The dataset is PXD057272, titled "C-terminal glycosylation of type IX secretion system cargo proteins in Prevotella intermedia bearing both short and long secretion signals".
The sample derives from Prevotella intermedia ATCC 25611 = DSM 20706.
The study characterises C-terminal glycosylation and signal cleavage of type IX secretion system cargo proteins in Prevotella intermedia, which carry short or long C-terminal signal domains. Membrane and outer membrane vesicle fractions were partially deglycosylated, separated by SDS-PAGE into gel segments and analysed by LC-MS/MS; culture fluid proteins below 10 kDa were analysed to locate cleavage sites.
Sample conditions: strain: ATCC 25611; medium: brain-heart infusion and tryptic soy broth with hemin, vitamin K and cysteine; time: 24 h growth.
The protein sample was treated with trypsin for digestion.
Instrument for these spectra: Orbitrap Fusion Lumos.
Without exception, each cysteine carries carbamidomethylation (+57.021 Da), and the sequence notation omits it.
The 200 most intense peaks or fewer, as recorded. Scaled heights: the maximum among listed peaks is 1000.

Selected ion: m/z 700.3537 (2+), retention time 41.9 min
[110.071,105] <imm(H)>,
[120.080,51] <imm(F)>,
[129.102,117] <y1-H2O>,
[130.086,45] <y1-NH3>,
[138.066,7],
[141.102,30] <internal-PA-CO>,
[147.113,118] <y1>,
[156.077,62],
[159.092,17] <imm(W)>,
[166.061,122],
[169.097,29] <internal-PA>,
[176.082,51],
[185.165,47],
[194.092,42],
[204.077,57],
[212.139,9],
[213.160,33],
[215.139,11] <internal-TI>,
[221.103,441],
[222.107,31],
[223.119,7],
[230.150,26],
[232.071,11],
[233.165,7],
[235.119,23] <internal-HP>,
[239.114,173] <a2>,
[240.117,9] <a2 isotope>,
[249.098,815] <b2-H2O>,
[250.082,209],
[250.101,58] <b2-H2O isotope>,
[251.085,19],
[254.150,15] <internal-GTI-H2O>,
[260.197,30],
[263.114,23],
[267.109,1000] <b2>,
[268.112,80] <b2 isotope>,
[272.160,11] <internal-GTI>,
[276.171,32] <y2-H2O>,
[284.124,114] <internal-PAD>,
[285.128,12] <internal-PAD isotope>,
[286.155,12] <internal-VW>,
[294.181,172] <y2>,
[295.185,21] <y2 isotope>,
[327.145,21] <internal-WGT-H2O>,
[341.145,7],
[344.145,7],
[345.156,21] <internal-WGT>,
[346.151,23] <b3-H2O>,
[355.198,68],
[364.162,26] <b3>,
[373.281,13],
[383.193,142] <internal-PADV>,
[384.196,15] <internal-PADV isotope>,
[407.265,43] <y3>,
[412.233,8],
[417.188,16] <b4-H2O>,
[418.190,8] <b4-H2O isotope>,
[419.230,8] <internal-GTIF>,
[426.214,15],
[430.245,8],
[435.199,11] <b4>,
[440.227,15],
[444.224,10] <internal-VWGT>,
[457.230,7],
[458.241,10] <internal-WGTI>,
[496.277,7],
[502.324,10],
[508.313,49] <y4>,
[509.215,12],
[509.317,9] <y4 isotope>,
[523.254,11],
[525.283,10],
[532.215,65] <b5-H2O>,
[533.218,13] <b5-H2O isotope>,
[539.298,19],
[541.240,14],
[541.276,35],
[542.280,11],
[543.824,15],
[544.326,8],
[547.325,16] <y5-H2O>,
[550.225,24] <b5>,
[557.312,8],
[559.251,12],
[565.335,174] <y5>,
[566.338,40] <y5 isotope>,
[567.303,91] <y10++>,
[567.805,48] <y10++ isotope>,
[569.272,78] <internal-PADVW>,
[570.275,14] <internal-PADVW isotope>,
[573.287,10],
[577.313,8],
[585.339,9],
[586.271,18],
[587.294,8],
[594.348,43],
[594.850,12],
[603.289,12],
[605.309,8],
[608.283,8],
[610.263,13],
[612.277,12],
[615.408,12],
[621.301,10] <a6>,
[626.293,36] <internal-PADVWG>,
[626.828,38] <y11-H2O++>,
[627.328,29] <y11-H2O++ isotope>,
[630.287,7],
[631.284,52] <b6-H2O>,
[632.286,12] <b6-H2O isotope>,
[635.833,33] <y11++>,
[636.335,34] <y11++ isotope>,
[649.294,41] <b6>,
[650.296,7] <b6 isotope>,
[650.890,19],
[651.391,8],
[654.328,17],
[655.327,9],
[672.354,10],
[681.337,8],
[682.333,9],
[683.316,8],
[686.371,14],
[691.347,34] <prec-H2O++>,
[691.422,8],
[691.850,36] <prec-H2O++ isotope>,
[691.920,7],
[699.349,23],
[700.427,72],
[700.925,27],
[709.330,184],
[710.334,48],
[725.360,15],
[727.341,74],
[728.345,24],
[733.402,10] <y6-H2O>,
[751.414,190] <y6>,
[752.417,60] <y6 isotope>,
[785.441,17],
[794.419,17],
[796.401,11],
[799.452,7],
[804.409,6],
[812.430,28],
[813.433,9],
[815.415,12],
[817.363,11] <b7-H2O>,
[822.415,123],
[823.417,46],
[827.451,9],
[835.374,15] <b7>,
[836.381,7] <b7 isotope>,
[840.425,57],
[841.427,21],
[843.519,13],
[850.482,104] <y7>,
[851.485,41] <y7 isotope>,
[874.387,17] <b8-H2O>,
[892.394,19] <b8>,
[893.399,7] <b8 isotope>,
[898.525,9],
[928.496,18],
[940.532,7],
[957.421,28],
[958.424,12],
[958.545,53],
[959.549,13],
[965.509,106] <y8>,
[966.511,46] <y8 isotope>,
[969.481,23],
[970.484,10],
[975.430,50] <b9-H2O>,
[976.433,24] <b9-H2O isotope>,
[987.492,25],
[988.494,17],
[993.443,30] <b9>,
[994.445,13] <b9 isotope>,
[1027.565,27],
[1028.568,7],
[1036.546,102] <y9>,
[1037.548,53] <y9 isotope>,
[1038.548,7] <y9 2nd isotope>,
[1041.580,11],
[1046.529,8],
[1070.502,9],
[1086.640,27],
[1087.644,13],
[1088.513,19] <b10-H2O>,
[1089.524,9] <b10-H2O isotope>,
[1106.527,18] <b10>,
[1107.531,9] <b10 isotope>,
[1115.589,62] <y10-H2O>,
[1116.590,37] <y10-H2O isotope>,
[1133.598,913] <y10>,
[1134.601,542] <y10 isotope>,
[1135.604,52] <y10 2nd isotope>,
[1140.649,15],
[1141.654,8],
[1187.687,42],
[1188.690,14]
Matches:
- EHPADVWGTIFK (confident, 99%)
Modifications: none
Calculated monoisotopic mass: 1398.6932 Da
Precursor mass error: -0.3 ppm
Intensity explained: 69%
Measured neutral mass: 1398.693 Da
Likely interfering peptide: VLTKDDIIEIIK/2 at m/z 700.42, with 213.160 (b2), 260.197 (y2), 373.281 (y3), 502.324 (y4), 615.408 (y5), 672.354 (b6), 785.441 (b7), 843.519 (y7), 898.525 (b8), 958.545 (y8), 1027.565 (b9), 1086.640 (y9), 1140.649 (b10), 1187.687 (y10)